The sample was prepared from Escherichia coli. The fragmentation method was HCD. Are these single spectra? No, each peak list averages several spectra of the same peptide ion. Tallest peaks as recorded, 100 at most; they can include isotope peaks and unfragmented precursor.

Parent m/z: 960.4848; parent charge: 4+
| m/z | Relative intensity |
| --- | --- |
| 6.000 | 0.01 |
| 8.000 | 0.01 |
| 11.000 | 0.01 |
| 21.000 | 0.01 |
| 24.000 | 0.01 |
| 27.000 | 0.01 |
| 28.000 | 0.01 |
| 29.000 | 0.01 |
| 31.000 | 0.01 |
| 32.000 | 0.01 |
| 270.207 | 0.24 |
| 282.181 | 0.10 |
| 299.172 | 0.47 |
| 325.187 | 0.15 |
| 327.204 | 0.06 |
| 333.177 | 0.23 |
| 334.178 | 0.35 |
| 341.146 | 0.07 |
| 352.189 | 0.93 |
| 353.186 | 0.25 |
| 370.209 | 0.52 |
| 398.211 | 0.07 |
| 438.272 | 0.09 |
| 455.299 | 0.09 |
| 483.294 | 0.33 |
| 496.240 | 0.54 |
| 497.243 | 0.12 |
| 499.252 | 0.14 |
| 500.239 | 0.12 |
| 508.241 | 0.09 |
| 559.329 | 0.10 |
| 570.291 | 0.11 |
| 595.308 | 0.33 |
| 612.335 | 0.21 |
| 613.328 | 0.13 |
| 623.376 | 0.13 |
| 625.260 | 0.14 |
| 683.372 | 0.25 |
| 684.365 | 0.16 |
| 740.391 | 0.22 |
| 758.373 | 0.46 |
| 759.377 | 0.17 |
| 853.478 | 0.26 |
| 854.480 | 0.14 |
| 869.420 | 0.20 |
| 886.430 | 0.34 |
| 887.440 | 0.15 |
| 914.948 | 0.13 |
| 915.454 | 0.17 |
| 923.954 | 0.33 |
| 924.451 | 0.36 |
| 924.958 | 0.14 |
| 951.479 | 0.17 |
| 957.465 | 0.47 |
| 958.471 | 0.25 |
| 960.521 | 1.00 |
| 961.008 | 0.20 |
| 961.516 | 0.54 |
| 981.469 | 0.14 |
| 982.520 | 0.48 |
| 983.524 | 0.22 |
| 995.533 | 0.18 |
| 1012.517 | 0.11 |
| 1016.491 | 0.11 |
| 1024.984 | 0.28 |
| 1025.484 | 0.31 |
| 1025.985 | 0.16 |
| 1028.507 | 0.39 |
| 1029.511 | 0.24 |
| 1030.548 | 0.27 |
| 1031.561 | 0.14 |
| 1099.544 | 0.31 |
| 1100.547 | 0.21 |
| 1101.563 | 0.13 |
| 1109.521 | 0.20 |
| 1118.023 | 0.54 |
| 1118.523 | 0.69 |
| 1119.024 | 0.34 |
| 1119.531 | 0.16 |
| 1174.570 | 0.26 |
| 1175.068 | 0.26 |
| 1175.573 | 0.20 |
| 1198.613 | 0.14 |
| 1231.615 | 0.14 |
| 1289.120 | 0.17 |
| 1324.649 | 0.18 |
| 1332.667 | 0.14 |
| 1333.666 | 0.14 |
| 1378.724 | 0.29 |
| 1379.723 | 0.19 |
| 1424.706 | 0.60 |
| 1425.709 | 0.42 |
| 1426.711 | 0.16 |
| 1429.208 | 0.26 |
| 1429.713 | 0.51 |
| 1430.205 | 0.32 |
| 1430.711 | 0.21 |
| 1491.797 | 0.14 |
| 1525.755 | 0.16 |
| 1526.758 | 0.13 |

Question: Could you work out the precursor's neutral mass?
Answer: Taking the proton mass 1.00728 off the m/z and then multiplying by 4 gives 3837.910 Da.

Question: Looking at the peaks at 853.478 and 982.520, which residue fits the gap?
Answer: The gap equals 129.042 and corresponds to glutamate (E), which has a residue mass of 129.043.

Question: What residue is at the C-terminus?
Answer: It is lysine (K).

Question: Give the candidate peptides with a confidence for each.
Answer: GQIAIEAGLEPLADLLWSDPSHTPEVAAAQYVYADK - firm, 99%

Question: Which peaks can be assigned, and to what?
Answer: 282.181: internal-PLA, 299.172: b3+, 333.177: y3+, 334.178: internal-VYA, 353.186: b4-NH3+, 370.209: b4+, 455.299: a5+, 483.294: b5+, 496.240: y4+, 497.243: internal-YVYA, 595.308: y5+, 612.335: b6+, 613.328: b6+ 13C, 623.376: internal-PLADLL, 683.372: b7+, 684.365: b7+ 13C, 740.391: b8+, 758.373: y6+, 759.377: y6+ 13C, 853.478: b9+, 854.480: b9+ 13C, 886.430: y7+, 887.440: y7+ 13C, 914.948: y17-H2O++, 915.454: y17-H2O++ 13C, 923.954: y17++, 924.451: y17++ 13C, 924.958: y17++ 13C2, 957.465: y8+, 958.471: y8+ 13C, 981.469: y18++, 982.520: b10+, 983.524: b10+ 13C, 1024.984: y19++, 1025.484: y19++ 13C, 1025.985: y19++ 13C2, 1028.507: y9+, 1029.511: y9+ 13C, 1099.544: y10+, 1100.547: y10+ 13C, 1101.563: y10+ 13C2, 1118.023: y20++, 1118.523: y20++ 13C, 1119.024: y20++ 13C2, 1119.531: y20++ 13C3, 1174.570: y21++, 1175.068: y21++ 13C, 1175.573: y21++ 13C2, 1198.613: y11+, 1378.724: b14+, 1379.723: b14+ 13C, 1424.706: y13+, 1425.709: y13+ 13C, 1426.711: y13+ 13C2, 1429.208: y26++, 1429.713: y26++ 13C, 1430.205: y26++ 13C2, 1430.711: y26++ 13C3, 1491.797: b15+, 1525.755: y14+, 1526.758: y14+ 13C

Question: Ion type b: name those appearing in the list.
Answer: b3, b4, b5, b6, b7, b8, b9, b10, b14 and b15.